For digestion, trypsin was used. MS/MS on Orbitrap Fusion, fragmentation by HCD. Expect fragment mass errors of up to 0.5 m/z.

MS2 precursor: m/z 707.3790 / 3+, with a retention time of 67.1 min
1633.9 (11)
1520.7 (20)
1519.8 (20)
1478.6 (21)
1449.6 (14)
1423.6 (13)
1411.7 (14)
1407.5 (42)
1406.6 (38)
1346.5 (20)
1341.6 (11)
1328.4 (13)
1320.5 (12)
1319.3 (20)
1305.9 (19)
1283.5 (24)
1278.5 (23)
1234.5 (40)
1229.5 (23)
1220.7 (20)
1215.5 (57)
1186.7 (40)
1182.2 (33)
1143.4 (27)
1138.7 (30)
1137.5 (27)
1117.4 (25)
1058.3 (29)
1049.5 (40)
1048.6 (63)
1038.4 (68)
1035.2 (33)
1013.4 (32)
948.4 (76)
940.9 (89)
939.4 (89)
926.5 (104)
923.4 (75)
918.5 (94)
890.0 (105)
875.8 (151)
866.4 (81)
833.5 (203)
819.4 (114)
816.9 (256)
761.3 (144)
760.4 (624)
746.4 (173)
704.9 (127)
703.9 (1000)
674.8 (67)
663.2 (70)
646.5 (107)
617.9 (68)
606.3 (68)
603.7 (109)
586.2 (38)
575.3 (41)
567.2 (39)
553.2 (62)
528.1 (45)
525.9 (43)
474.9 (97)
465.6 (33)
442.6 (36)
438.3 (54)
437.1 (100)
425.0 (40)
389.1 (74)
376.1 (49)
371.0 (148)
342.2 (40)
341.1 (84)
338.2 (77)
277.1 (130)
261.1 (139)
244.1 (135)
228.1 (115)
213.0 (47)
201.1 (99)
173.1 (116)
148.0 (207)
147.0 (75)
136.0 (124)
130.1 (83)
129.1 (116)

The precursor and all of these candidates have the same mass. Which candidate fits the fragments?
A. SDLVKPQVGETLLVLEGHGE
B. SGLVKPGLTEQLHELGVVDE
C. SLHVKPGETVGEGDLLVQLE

C, peptide SLHVKPGETVGEGDLLVQLE. Matched b and y ions by option: 5 for A, 3 for B and 19 for C.

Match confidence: 0.99
Interpreted peaks:
  148.0 y1
  173.1 a2
  201.1 b2
  261.1 y2
  338.2 b3
  371.0 y3-18
  389.1 y3
  437.1 b4
  553.2 b11^2+
  617.9 b12^2+
  646.5 b13^2+
  703.9 b14^2+
  760.4 b15^2+
  816.9 b16^2+
  833.5 y16-18^2+
  866.4 b17^2+
  1048.6 b10
  1049.5 b10 13C
  1234.5 b12
  1406.6 b14
  1519.8 b15
  1520.7 b15 13C